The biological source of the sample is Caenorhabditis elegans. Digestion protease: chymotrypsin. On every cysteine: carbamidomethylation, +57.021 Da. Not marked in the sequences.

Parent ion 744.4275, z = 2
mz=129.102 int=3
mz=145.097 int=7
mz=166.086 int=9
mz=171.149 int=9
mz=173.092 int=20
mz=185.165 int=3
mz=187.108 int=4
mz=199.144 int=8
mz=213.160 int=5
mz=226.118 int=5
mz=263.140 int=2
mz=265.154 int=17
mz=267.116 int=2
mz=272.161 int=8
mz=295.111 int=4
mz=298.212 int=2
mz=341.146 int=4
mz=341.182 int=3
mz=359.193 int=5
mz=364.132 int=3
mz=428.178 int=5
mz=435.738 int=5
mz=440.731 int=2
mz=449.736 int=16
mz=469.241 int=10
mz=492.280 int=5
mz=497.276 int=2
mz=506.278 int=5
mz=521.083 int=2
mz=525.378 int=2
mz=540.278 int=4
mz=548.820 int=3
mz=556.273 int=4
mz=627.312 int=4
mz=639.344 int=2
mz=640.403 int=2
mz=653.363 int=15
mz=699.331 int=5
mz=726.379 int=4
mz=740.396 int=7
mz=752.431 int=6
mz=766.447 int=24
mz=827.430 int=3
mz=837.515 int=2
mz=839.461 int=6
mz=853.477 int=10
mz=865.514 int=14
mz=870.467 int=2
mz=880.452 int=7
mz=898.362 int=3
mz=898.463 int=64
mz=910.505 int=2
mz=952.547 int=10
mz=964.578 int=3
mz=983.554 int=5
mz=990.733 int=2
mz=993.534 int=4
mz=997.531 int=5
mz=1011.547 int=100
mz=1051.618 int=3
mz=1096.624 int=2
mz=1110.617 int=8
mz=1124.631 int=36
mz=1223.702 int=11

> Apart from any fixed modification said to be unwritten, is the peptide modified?
Modifications to report: none.

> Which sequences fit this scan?
TAVSPQDKAIIVVF (0.99)

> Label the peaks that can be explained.
145.097 a2
166.086 y1
171.149 internal-VV-CO
173.092 b2
185.165 internal-IV-CO
187.108 internal-VS
199.144 internal-VV
213.160 internal-IV
226.118 internal-PQ
265.154 y2
272.161 b3
298.212 internal-AII
341.146 internal-PQD
341.182 b4-H2O
359.193 b4
428.178 internal-SPQD
440.731 b9-H2O++
449.736 b9++
469.241 internal-PQDK
497.276 b10-H2O++
506.278 b10++
540.278 internal-PQDKA
653.363 internal-PQDKAI
699.331 b7
827.430 b8
870.467 a9
880.452 b9-H2O
898.463 b9
983.554 a10
993.534 b10-H2O
1011.547 b10
1124.631 b11
1223.702 b12

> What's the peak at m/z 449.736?
m/z 449.736 is identified as b9++, representing the first 9 residues (TAVSPQDKA), charge 2+.

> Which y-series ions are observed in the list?
y1 and y2.

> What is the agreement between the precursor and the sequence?
Theoretical m/z 744.4270; mass error +0.6 ppm.